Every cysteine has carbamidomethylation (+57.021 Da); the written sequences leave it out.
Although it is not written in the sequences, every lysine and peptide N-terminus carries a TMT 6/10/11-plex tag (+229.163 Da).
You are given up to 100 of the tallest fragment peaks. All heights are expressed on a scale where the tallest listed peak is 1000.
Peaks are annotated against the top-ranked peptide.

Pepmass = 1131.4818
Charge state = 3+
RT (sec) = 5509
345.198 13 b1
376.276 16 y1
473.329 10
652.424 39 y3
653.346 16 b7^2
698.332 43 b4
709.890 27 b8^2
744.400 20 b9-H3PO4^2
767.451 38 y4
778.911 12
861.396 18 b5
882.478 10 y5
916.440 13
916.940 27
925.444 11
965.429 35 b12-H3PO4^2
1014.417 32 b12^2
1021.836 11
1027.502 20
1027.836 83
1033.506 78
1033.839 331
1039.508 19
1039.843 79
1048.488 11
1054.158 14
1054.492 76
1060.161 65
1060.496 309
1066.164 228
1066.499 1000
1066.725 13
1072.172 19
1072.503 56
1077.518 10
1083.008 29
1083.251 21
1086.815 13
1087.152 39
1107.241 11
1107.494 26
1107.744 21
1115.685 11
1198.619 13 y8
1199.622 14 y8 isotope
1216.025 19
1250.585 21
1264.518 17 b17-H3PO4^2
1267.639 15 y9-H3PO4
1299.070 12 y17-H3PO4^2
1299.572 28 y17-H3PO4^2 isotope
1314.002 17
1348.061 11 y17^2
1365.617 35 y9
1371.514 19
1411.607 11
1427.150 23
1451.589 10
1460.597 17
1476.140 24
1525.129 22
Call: DTHDYSKLS(+79.97)S(+79.97)CDS(+79.97)STQDDYLK, moderate, 70%; alternatively DTHDYSKLS(+79.97)S(+79.97)CDSS(+79.97)TQDDYLK, very low, 10%; alternatively DTHDYSKLS(+79.97)S(+79.97)CDSST(+79.97)QDDYLK, very low, 5%
The fragments leave the site open.
Protein match: VPS13 domain-containing protein, putative (PF3D7_1346400, C0H5H6)
Residues: 388-408
Protein's organism: Plasmodium falciparum
Observed mass: 3391.424 Da

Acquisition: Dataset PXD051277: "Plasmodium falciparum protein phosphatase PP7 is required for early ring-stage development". The analysed material came from Plasmodium falciparum 3D7. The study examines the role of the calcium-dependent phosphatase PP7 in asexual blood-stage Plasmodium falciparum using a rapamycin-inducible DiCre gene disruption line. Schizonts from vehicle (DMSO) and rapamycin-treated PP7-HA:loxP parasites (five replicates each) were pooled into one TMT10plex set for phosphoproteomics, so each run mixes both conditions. Conditions of this sample: strain: 3D7 DiCre PP7-HA:loxP; material: schizonts (saponin-lysed parasite pellet); medium: RPMI 1640 with Albumax II in human erythrocytes; extract: SMOAC phosphopeptide enrichment, basic reversed-phase fractionation; tmt channels: vehicle (DMSO) vs rapamycin-induced PP7 disruption, 5 each; fraction: fraction 4. The protease here was trypsin. Precursors were fragmented using CID; instrument: Orbitrap Eclipse.